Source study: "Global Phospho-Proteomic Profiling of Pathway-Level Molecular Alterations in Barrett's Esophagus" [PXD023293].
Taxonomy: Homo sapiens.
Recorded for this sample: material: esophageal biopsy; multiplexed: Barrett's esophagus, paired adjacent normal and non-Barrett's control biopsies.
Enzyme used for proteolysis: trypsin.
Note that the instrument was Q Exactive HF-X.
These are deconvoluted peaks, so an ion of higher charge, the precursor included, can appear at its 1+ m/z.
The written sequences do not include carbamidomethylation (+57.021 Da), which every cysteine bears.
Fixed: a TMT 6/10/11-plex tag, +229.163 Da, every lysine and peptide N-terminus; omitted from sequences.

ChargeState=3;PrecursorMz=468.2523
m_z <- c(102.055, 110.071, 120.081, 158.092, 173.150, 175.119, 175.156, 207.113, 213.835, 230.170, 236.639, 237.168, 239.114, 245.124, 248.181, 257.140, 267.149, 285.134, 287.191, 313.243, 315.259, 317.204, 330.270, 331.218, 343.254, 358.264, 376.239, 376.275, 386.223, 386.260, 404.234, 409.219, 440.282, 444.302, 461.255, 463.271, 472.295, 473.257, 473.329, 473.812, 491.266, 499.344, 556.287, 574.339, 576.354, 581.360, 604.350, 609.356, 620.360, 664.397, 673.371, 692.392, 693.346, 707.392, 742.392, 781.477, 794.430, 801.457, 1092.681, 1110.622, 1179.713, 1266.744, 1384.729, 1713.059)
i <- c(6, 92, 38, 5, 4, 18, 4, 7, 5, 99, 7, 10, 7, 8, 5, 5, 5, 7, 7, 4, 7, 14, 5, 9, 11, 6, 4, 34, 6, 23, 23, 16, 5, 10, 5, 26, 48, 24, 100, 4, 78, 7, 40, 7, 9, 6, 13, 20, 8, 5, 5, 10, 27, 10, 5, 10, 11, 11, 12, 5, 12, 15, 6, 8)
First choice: LEHTHFFSR
Est. probability: 0.99
PTMs: only the fixed ones
Elemental formula: C62[13C]4H96N17[15N]O16
Mass error: -0.4 ppm
Backbone bonds with an ion: 7 of 8
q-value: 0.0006
From protein: Ester hydrolase C11orf54 (C11orf54, Q9H0W9)
Location: 264-272
Measured neutral mass: 1401.735 Da
Order not fixed by the main ion series: F7-S8
Explained peaks: 102.055 -> E immonium | 110.071 -> H immonium | 120.081 -> F immonium | 158.092 -> y1-NH3 | 175.119 -> y1 | 230.170 -> intact tag | 245.124 -> y2-NH3 | 315.259 -> a1 | 343.254 -> b1 | 409.219 -> y3 | 444.302 -> a2 | 472.295 -> b2 | 556.287 -> y4 | 581.360 -> a3 | 609.356 -> b3 | 692.392 -> b4-H2O | 693.346 -> y5